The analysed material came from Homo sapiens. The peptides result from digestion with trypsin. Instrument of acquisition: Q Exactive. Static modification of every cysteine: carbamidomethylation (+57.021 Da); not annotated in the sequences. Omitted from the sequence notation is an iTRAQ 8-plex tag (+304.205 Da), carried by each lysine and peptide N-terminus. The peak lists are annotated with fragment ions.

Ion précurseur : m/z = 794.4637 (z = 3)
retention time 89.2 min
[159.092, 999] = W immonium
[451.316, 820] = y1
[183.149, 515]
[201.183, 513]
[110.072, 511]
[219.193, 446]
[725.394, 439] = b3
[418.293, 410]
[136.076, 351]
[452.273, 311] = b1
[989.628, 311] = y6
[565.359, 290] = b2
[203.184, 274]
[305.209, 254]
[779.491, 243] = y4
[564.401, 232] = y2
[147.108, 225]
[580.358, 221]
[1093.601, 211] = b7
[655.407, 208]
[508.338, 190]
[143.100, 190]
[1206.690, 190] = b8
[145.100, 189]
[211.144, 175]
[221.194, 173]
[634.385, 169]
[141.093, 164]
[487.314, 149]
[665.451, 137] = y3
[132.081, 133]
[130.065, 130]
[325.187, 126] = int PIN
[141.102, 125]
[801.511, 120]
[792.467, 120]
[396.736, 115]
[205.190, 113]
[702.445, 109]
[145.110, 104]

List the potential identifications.
FICPLTGLWPINTLK [confident, 99%]

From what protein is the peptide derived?
Beta-2-glycoprotein 1 (APOH, P02749), residues 64 to 78.

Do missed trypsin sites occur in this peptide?
No.